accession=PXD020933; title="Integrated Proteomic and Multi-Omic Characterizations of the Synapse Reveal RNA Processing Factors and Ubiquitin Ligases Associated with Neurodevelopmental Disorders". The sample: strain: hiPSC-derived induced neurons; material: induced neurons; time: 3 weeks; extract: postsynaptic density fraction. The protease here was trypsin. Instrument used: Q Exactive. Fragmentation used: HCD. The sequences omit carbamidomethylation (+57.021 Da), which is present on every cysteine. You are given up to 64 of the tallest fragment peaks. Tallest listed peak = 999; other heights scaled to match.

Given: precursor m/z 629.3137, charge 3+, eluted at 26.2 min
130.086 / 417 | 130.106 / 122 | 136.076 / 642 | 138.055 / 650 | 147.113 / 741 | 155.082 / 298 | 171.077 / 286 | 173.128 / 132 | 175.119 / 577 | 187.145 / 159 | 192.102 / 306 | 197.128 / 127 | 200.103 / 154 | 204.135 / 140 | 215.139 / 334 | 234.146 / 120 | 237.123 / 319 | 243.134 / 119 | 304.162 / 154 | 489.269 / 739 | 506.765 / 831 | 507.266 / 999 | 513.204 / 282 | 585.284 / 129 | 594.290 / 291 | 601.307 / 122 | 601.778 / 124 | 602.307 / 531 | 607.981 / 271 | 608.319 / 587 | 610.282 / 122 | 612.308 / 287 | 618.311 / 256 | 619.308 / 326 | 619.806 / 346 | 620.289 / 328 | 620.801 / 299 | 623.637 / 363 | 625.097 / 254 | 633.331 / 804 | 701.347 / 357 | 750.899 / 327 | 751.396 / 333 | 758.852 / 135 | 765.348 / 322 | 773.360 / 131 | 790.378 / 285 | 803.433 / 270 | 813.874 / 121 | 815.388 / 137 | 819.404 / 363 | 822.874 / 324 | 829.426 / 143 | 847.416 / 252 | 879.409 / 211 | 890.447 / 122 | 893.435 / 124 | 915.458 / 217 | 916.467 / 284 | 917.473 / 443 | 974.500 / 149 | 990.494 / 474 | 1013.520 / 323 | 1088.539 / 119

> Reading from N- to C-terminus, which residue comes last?
Lysine, K.

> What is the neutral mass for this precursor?
1884.919 Da, from (m/z − 1.00728) × 3.

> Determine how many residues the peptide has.
Residue count: 17.

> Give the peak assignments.
130.086 y(1)-NH3 | 136.076 immonium Y | 147.113 y(1) | 234.146 y(2) | 489.269 y(5) | 607.981 prec-CH4SO+++ | 608.319 prec-CH4SO+++ M+1 | 618.311 y(6) | 619.308 y(12)++ | 619.806 y(12)++ M+1 | 623.637 prec-NH3+++ | 701.347 y(7)-CH4SO | 765.348 y(7) | 813.874 y(15)-H2O++ | 822.874 y(15)++ | 847.416 y(16)-CH4SO++ | 879.409 y(16)++ | 893.435 y(8)

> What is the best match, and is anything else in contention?
KLEYDSGSLKM(ox)EPGTSK, very high

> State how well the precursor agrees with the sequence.
Theory gives m/z 629.3119; the error is then +2.8 ppm.

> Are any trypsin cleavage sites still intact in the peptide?
Missed cleavages: 2; C-terminal to K1 and K10.